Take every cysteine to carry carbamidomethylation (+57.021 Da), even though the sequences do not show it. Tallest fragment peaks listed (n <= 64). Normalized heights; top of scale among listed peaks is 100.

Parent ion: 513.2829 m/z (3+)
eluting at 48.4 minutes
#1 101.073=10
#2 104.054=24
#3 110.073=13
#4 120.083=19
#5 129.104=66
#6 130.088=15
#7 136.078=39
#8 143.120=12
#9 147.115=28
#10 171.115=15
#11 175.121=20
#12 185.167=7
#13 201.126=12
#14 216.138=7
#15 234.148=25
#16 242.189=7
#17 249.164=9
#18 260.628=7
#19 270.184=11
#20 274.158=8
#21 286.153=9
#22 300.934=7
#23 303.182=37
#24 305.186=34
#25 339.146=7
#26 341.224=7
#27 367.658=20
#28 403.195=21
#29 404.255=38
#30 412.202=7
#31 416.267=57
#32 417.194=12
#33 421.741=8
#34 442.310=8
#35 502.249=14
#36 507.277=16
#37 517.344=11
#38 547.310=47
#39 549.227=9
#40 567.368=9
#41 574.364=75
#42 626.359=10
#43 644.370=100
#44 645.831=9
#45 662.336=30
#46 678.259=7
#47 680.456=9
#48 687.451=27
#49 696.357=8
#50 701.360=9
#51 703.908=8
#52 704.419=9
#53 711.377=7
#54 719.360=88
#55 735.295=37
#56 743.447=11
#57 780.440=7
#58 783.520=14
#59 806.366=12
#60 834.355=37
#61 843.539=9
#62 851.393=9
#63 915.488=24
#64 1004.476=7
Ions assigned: 101.073 a1 | 110.073 imm H | 129.104 y1-H2O | 130.088 y1-NH3 | 147.115 y1 | 216.138 y2-H2O | 234.148 y2 | 270.184 int GVL | 305.186 y3 | 339.146 b5-H2O++ | 341.224 int GIVA | 367.658 b6-H2O++ | 404.255 y4 | 417.194 b7-H2O++ | 502.249 b9-H2O++ | 507.277 precursor-H2O+++ | 517.344 y5 | 549.227 b4-NH3 | 574.364 y6 | 687.451 y7 | 696.357 b13++ | 735.295 b6-NH3 | 834.355 b7-NH3 | 843.539 y9 | 851.393 b7 | 1004.476 b9-NH3
Possible peptides:
* QNWHEGVLGIVASK (secure)
PTMs: none
Precursor mass error: +14.3 ppm
Matched intensity: 43%
Cleavages seen: 8 of 13
Measured neutral mass: 1536.827 Da
Order not shown by the fragments: Q1-E5, G6-V7

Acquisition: Recorded for this sample: material: bacterial cells; medium: meat simulation medium; time: exponential growth phase. Digestion enzyme: trypsin. Instrument and fragmentation method: Q Exactive HF-X, HCD.